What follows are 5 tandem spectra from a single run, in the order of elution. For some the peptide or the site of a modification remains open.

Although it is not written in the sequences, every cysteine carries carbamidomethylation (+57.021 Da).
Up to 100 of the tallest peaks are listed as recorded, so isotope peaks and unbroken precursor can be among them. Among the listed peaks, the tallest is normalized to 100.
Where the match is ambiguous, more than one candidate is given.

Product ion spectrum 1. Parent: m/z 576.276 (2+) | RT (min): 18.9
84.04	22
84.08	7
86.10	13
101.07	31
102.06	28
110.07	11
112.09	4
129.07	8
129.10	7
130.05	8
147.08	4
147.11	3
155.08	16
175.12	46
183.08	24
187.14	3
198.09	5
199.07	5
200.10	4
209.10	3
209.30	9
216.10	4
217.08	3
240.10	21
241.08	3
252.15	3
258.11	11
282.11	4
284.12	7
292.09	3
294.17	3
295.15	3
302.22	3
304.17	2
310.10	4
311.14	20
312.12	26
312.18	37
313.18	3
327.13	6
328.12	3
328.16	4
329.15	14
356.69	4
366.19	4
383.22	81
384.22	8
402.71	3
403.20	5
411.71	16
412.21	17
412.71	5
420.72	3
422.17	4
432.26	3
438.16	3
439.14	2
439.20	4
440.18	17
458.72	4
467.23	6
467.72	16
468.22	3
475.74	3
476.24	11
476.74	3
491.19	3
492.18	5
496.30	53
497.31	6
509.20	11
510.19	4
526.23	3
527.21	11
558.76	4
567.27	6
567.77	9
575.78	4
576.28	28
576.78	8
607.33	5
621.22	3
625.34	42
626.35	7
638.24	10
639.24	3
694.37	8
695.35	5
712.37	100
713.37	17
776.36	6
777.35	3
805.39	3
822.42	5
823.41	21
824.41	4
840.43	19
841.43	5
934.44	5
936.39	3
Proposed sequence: EAQQ[-17.0265]SEIAHR
Confidence in the match: 40%
Next best: EAQ[-17.0265]QSEIAHR [35%]; none of these [25%]
The site of the modification is ambiguous.
Labelled peaks under the best match: y1 at 175.12; y2 at 312.18; y3 at 383.22; y4 at 496.30; y5 at 625.34; y6 at 712.37; y6^2 at 356.69; y7 at 823.41; y7^2 at 412.21; y8^2 at 476.24; b3 at 329.15; b4 at 440.18; b5 at 527.21; y2-18 at 294.17; y2-17 at 295.15; y3-17 at 366.19; y5-18 at 607.33; y5-18^2 at 304.17; y6-18 at 694.37; y6-17 at 695.35; y7-18 at 805.39; y7-18^2 at 403.20; y8-17 at 934.44; y8-18^2 at 467.23; y8-17^2 at 467.72; b2-18 at 183.08; b3-18 at 311.14; b3-17 at 312.12; b4-18 at 422.17; b5-18 at 509.20; b6-18 at 638.24; a1 at 102.06; precursor-18^2 at 567.27; precursor-17^2 at 567.77; precursor^2 at 576.28; int Q[-17.0265]S at 199.07; int AQ at 200.10; int AH at 209.10; int SE at 217.08; int QQ[-17.0265] at 240.10; int Q[-17.0265]SE-18 at 310.10; int QQ[-17.0265]S at 327.13; int Q[-17.0265]SE at 328.12; imm(E-18) at 84.04; imm(L/I) at 86.10; imm(Q) at 101.07; imm(H) at 110.07; imm(R-17) at 112.09; y2 isotope at 313.18; y3 isotope at 384.22; y7^2 isotope at 412.71; y8-17^2 isotope at 468.22; y8^2 isotope at 476.74; y4 isotope at 497.31; precursor^2 isotope at 576.78; y5 isotope at 626.35; y6 isotope at 713.37; y7 isotope at 824.41

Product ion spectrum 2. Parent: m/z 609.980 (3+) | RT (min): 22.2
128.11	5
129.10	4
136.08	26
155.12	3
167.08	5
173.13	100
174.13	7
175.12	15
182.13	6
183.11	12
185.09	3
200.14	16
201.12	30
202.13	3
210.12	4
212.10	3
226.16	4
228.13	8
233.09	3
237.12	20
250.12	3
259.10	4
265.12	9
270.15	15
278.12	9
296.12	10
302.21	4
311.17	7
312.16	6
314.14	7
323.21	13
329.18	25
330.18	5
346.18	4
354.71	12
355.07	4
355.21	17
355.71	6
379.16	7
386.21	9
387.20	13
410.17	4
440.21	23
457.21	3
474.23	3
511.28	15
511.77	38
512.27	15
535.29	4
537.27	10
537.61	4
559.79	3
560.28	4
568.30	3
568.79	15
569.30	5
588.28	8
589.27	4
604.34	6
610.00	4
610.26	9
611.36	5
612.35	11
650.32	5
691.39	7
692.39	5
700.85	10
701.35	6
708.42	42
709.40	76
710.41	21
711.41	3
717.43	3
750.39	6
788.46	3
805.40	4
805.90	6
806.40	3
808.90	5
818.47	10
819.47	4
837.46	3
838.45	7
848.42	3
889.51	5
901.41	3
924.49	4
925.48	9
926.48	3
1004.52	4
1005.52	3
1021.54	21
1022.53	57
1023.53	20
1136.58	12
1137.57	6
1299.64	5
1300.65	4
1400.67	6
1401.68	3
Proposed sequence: SIQVTYNPSEPPKPN[+0.9840]R
Confidence in the match: 98%
Labelled peaks: y1 at 175.12; y3 at 387.20; y5 at 612.35; y6 at 709.40; y6^2 at 355.21; y7 at 838.45; y8 at 925.48; y9 at 1022.53; y9^2 at 511.77; y10 at 1136.58; y10^2 at 568.79; y11 at 1299.64; y11^2 at 650.32; y12 at 1400.67; y12^2 at 700.85; y13^2 at 750.39; b2 at 201.12; b3 at 329.18; y9-18 at 1004.52; y10-18^2 at 559.79; y10-17^2 at 560.28; y14-18^2 at 805.40; y14-17^2 at 805.90; b2-18 at 183.11; b3-18 at 311.17; b3-17 at 312.16; a2 at 173.13; int PS-18 at 167.08; int PS at 185.09; int QV-28 at 200.14; int NP at 212.10; int PK at 226.16; int QV at 228.13; int TY-28 at 237.12; int YN-28 at 250.12; int TY at 265.12; int YN at 278.12; int PSE-18 at 296.12; int PSE at 314.14; int PPK at 323.21; int TYN at 379.16; int PPKPN[+0.9840] at 535.29; imm(Y) at 136.08; a2 isotope at 174.13; b2 isotope at 202.13; b3 isotope at 330.18; y6^2 isotope at 355.71; y9^2 isotope at 512.27; y10^2 isotope at 569.30; y12^2 isotope at 701.35; y6 isotope at 710.41; y6 2nd isotope at 711.41; y14-17^2 isotope at 806.40; y8 isotope at 926.48; y9-18 isotope at 1005.52; y9 isotope at 1023.53; y10 isotope at 1137.57; y11 isotope at 1300.65

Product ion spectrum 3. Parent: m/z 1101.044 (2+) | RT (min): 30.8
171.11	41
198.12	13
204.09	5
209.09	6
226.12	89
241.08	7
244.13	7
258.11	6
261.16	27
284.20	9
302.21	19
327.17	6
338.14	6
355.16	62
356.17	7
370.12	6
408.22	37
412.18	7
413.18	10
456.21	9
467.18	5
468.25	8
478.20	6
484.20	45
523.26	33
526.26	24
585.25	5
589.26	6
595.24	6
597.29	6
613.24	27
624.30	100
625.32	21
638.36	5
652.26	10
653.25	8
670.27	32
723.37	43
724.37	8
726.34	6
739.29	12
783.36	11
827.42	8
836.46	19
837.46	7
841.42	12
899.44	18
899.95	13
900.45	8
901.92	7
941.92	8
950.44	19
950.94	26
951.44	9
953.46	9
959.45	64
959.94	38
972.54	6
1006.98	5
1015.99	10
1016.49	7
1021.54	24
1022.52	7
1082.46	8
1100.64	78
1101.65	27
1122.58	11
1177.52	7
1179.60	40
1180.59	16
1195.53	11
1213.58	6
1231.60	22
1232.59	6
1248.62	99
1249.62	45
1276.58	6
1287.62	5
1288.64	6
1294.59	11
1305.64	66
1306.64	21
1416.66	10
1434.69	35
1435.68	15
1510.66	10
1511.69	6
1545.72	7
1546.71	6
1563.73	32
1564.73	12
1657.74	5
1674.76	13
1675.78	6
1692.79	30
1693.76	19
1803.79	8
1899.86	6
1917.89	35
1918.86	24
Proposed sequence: AVLPQEEEGS[-18.0106]GTGQLVTDFNK
Confidence in the match: 90%
Labelled peaks: y2 at 261.16; y3 at 408.22; y4 at 523.26; y5 at 624.30; y6 at 723.37; y7 at 836.46; y9 at 1021.54; y10 at 1122.58; y11 at 1179.60; y12 at 1248.62; y13 at 1305.64; y14 at 1434.69; y15 at 1563.73; y16 at 1692.79; y18 at 1917.89; y18^2 at 959.45; y19^2 at 1015.99; b2 at 171.11; b3 at 284.20; b6 at 638.36; b9 at 953.46; y2-17 at 244.13; y12-17 at 1231.60; y14-18 at 1416.66; y15-18 at 1545.72; y16-18 at 1674.76; y17-17 at 1803.79; y17-18^2 at 901.92; y18-18 at 1899.86; y18-18^2 at 950.44; y18-17^2 at 950.94; y19-18^2 at 1006.98; int PQ-28 at 198.12; int PQ at 226.12; int QE at 258.11; int PQE at 355.16; int LPQE at 468.25; int TDFN at 478.20; int PQEE at 484.20; int PQEEEG at 670.27; int PQE isotope at 356.17; y6 isotope at 724.37; y7 isotope at 837.46; y18-17^2 isotope at 951.44; y19^2 isotope at 1016.49; y11 isotope at 1180.59; y12-17 isotope at 1232.59; y12 isotope at 1249.62; y13 isotope at 1306.64; y15-18 isotope at 1546.71; y15 isotope at 1564.73

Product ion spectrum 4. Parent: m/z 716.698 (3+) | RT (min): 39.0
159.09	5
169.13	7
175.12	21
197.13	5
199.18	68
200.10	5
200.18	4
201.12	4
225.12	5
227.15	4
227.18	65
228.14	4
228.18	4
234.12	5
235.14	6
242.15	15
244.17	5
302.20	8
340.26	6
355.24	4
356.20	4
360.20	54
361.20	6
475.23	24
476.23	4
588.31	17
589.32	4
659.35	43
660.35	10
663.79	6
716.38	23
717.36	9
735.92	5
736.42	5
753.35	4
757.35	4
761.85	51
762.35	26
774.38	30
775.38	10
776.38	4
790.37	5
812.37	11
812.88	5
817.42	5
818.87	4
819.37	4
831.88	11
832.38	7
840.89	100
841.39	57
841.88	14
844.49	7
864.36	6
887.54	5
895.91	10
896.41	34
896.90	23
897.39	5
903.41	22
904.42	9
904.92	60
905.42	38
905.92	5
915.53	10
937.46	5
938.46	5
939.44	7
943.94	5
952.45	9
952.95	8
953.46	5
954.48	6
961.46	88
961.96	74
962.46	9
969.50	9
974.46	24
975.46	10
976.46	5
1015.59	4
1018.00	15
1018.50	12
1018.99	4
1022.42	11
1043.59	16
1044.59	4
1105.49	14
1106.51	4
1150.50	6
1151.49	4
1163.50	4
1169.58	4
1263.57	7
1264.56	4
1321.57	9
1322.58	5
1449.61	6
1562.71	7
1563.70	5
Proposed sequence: unknown

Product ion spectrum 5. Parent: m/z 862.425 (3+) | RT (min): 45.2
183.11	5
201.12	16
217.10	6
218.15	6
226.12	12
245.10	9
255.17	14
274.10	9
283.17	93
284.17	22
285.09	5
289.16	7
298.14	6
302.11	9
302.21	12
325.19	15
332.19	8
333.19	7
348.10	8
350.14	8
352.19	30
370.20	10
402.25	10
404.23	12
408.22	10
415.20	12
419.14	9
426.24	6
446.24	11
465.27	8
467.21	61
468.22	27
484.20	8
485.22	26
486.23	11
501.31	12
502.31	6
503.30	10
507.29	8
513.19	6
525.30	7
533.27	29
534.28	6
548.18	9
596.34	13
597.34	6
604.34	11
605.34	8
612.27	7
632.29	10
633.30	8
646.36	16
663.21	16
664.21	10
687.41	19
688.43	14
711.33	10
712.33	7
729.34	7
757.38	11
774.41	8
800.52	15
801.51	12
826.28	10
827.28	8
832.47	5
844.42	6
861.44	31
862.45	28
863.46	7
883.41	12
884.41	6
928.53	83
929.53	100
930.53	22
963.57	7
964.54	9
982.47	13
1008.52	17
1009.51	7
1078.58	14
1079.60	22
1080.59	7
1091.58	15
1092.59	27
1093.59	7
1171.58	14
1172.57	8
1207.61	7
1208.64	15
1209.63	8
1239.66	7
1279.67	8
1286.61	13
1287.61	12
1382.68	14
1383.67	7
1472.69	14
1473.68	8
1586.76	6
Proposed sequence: EVSADQVATVLWDYFSQLSNNAK
Confidence in the match: 99%
Specificity: one end was not made by the enzyme
Labelled peaks: y2 at 218.15; y3 at 332.19; y4 at 446.24; y5 at 533.27; y6 at 646.36; y7 at 774.41; y9 at 1008.52; y10 at 1171.58; y11 at 1286.61; y12 at 1472.69; b7 at 729.34; y7-17 at 757.38; y8-17 at 844.42; b3-18 at 298.14; b5-18 at 484.20; b6-18 at 612.27; b7-18 at 711.33; b9-18 at 883.41; b10-18 at 982.47; a2 at 201.12; int LWD at 415.20; b7-18 isotope at 712.33; b9-18 isotope at 884.41; y9 isotope at 1009.51; y10 isotope at 1172.57; y11 isotope at 1287.61; y12 isotope at 1473.68

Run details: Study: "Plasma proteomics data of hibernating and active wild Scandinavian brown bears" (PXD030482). Organism: Ursus arctos arctos. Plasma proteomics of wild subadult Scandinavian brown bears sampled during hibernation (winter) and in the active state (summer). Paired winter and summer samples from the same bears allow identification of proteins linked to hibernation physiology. EDTA plasma denatured with deoxycholate, reduced, alkylated, 50K MWCO filtration, permeate trypsin digested, StageTip desalted; nanoLC (C18, 60 min gradient) Q Exactive HF, data-dependent top-20 HCD, positive mode. The sample: material: blood plasma (EDTA); extract: 50K MWCO filter permeate. Cleaved with trypsin. Peptides were fragmented with HCD and the spectra were recorded on Q Exactive HF.